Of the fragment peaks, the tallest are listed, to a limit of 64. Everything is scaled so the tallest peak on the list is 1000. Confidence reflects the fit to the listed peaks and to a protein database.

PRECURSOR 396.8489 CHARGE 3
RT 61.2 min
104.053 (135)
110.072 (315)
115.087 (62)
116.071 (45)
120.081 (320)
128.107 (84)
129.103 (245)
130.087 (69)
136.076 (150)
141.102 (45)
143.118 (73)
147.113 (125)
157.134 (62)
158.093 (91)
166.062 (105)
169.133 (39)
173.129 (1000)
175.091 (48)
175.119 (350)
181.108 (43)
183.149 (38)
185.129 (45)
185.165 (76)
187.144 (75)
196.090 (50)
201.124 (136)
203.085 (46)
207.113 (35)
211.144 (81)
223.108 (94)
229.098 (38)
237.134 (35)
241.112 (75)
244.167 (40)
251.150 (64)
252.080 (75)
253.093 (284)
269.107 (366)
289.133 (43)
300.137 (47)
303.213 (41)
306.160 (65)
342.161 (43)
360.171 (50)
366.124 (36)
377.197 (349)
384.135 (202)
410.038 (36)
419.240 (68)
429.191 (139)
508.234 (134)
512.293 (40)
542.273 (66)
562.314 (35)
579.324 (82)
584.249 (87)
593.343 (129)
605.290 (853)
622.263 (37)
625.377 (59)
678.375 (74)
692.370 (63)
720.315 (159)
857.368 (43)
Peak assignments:
- 104.053: Imm-M
- 110.072: Imm-H
- 158.093: y1-NH3
- 173.129: a2
- 175.091: internal-MA-CO
- 175.119: y1
- 201.124: b2
- 203.085: internal-MA
- 229.098: internal-PM
- 241.112: internal-MH-CO
- 253.093: internal-HD
- 269.107: internal-MH
- 289.133: y2-NH3
- 300.137: internal-PMA
- 306.160: y2
- 360.171: y3-NH3
- 377.197: y3
- 384.135: internal-MHD
- 429.191: y7²⁺
- 508.234: y4
- 584.249: b5
- 605.290: y5
- 720.315: y6
- 857.368: y7
Assignment: SIMHDPMAMR (very strong)
PTMs: none; Precursor error: -0.1 ppm; Matched intensity: 63%; Cleavages seen: 8 of 9; Source protein: phosphoenolpyruvate carboxykinase (GTP) (DPMN_174514, A0A9D4E6I1); Precursor neutral mass: 1187.525 Da; Order not fixed by the main ion series: S1-I2

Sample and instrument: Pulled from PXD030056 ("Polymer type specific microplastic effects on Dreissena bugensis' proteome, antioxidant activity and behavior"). The sample under study is from Dreissena rostriformis bugensis. Conditions of this sample: material: digestive gland. Proteolysis: trypsin. The data come from Q Exactive HF-X.